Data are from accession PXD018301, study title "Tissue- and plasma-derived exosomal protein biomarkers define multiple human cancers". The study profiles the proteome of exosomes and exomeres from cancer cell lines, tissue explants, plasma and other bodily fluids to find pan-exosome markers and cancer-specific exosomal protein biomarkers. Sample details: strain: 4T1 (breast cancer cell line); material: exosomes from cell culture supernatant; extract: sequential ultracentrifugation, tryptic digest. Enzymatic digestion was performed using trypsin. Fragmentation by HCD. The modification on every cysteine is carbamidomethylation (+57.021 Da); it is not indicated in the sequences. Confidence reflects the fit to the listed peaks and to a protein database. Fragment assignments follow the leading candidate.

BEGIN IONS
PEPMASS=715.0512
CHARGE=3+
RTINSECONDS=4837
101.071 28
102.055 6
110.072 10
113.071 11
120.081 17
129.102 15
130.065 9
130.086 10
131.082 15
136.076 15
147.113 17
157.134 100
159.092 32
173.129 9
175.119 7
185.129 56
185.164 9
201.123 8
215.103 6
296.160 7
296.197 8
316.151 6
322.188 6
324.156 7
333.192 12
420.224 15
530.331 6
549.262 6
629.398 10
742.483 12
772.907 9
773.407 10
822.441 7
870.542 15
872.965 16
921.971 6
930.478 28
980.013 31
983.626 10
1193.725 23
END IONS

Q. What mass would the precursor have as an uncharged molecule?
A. Using (m/z − 1.00728) × 3, the mass is 2142.132 Da.

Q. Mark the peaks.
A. 147.113 = y1+ | 333.192 = y2+ | 420.224 = y3+ | 549.262 = y4+ | 772.907 = y13++ | 822.441 = y14++ | 872.965 = y15++ | 930.478 = y16++ | 980.013 = y17++ | 185.129 = b2+ | 129.102 = y1-H2O+ | 130.086 = y1-NH3+ | 921.971 = y16-NH3++ | 157.134 = a2+ | 173.129 = int TV-CO | 201.123 = int TV | 215.103 = int VD | 316.151 = int VDT | 102.055 = immonium E | 159.092 = immonium W | 773.407 = y13++ isotope

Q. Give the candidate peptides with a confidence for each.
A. AIVDTVDNLLRAEALESWK
Conf.: high, 99%

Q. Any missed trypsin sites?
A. Count: 1. Location: after R11.